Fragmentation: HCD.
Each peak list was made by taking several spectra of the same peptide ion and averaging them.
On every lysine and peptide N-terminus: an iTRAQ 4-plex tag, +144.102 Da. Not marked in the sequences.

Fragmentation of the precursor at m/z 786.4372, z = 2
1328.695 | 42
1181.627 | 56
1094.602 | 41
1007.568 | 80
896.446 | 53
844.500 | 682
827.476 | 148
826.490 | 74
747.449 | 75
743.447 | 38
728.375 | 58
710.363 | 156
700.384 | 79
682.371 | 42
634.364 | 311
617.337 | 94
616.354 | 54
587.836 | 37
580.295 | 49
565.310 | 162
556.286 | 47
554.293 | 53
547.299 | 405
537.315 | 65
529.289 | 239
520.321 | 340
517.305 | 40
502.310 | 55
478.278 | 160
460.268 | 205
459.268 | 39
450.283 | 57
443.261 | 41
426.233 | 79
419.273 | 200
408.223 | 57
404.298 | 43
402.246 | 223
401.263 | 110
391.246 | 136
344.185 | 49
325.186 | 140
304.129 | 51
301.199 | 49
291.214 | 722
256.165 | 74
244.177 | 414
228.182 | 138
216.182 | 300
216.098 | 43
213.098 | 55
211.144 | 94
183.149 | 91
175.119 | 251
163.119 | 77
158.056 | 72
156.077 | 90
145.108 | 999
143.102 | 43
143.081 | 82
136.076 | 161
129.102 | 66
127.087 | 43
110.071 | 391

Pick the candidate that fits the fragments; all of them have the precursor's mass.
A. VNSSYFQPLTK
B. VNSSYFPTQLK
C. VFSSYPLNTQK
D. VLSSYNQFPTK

The answer is C, VFSSYPLNTQK. b and y ions with a match: 3 for A, 4 for B, 15 for C and 3 for D.

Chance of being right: 99%
Explained peaks:
immonium Y 136.076
tag ion 145.108
int(PL-CO) 183.149
int(PL) 211.144
int(NT) 216.098
a1 216.182
b1 244.177
y1 291.214
int(PLN) 325.186
b2 391.246
y2-H2O 401.263
y2-NH3 402.246
y2 419.273
int(PLNT) 426.233
a3 450.283
b3-H2O 460.268
b3 478.278
y3-H2O 502.310
y3 520.321
a4 537.315
b4-H2O 547.299
int(PLNTQ) 554.293
b4 565.310
y4-H2O 616.354
y4-NH3 617.337
y4 634.364
a5 700.384
b5-H2O 710.363
b5 728.375
y5 747.449
y6-H2O 826.490
y6-NH3 827.476
y6 844.500
y7 1007.568
y8 1094.602
y9 1181.627
y10 1328.695